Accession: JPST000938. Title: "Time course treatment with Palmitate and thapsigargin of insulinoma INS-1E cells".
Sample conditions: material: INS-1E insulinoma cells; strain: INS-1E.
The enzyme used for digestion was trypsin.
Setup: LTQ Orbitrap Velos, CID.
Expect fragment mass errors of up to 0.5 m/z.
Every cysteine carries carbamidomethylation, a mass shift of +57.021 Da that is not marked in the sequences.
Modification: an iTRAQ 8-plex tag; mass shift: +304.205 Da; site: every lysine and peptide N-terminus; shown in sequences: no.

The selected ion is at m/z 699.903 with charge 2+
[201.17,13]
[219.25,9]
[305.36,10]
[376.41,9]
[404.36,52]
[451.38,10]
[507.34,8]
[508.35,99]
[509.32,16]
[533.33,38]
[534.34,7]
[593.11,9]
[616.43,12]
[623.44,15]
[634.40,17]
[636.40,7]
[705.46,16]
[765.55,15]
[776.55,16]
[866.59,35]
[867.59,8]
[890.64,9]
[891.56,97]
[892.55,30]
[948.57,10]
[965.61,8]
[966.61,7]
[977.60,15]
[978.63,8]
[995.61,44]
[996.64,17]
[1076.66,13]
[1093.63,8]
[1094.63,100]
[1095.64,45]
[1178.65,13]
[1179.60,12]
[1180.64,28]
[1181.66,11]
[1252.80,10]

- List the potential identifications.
  VETAADGK (secure, 99%)

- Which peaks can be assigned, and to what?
  y2+: 508.35
b6+: 891.56
b1+: 404.36
y7+: 995.61
b2+: 533.33
y6+: 866.59
b6+ 13C: 892.55
y7+ 13C: 996.64
b3+: 634.40
b4+: 705.46
y2+ 13C: 509.32
b5+: 776.55
y3+: 623.44
y5+: 765.55
y7-H2O+: 977.60
b3-H2O+: 616.43
y1+: 451.38
b7+: 948.57
a1+: 376.41
y7-H2O+ 13C: 978.63
y6+ 13C: 867.59
b2+ 13C: 534.34